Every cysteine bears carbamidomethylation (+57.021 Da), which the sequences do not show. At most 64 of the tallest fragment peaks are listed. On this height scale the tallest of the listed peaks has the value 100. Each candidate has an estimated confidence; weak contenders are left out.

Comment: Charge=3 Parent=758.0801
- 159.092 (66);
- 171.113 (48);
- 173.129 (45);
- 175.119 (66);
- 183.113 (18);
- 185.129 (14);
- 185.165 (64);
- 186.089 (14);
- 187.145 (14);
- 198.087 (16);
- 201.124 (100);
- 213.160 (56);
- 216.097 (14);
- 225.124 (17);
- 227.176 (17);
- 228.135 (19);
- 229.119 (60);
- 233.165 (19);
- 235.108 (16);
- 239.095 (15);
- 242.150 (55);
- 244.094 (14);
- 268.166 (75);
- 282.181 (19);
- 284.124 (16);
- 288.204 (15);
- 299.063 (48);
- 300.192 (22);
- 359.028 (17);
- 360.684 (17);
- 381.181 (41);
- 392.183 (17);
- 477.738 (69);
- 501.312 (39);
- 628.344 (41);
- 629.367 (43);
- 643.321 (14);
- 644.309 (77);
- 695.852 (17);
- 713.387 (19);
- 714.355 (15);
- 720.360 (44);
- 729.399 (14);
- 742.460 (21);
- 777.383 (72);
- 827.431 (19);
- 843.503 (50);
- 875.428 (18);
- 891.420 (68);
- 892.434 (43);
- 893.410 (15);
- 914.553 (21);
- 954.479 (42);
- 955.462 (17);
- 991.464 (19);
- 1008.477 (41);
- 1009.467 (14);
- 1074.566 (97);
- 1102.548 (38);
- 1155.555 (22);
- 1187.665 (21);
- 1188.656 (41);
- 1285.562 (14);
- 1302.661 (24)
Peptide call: [+26.0157]-IQFNDLQSLLCATLQNVLR
Match confidence: 0.60
Not ruled out: none
Interpreted peaks: y1 175.119 | y2 288.204 | y4 501.312 | y5 629.367 | y6 742.460 | y7 843.503 | y8 914.553 | y9 1074.566 | y10 1187.665 | b2 268.166 | b5 644.309 | b8-H2O 954.479 | b8-NH3 955.462

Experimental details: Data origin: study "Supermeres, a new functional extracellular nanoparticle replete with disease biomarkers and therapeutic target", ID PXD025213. In terms of species, the sample is from Homo sapiens. Digest: trypsin. The spectra come from Q Exactive Plus, and fragmentation was by HCD.